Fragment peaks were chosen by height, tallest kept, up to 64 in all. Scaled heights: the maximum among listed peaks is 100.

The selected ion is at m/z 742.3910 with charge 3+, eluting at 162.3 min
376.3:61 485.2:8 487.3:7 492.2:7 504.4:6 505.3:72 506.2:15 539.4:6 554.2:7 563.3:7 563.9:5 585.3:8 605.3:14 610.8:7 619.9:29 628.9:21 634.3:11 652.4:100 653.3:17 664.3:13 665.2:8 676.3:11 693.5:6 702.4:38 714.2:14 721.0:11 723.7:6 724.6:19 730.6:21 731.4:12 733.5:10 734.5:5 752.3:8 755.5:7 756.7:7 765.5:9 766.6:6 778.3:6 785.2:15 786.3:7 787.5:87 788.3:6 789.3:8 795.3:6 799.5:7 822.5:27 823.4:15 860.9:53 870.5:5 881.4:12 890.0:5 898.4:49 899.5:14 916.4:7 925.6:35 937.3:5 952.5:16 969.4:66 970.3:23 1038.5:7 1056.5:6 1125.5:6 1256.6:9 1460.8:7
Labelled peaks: 376.3 y(1) +K(tmt); 505.3 y(2) +E; 652.4 y(3) +F; 765.5 y(4) +L; 822.5 y(5) +G; 664.3 y(10)++; 721.0 y(11)++ +L; 585.3 b(6); 714.2 b(7) +E; 785.2 b(8) +A; 898.4 b(9) +L; 1056.5 b(11) +AS; 702.4 b(14)++ +SLM(ox); 1460.8 b(15) +G; 730.6 b(15)++; 787.5 b(16)++ +L; 860.9 b(17)++ +F; 925.6 b(18)++ +E; 487.3 y(2)-H2O; 634.3 y(3)-H2O; 952.5 y(6)-NH3; 1038.5 b(11)-H2O; 1125.5 b(12)-H2O; 563.3 b(12)-H2O++; 693.5 b(14)-H2O++; 778.3 b(16)-H2O++; 916.4 b(18)-H2O++; 619.9 b(13)-H2O++ or y(9)-H2O++; 628.9 b(13)++ or y(9)++; 969.4 y(6) or b(10); 1256.6 y(9) or b(13); 506.2 y(2) M+1; 653.3 y(3) M+1; 786.3 b(8) M+1; 823.4 y(5) M+1; 899.5 b(9) M+1
Possible sequences: {"VPSTEAEALASSLM(ox)GLFEK(tmt)": "99%"}
Chemical formula: C95[13C]4H162N21[15N]O33S; Error: +0.5 ppm; Intensity explained: 79%; Bond coverage: 10 of 18; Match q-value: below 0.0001; From protein: Rab GDP dissociation inhibitor beta (GDI2, P50395); Position in protein: 119-137; Protein's organism: Homo sapiens; Precursor neutral mass: 2224.151 Da

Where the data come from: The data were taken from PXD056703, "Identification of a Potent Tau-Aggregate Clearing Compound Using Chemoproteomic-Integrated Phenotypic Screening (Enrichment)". Species: Homo sapiens. Conditions of this sample: strain: SH-SY5Y; material: cell lysate; extract: streptavidin enrichment of probe-labelled proteins. Enzyme: trypsin. These are CID spectra acquired on Orbitrap Fusion Lumos. Low-resolution MS/MS; allow 0.5 m/z on fragment masses.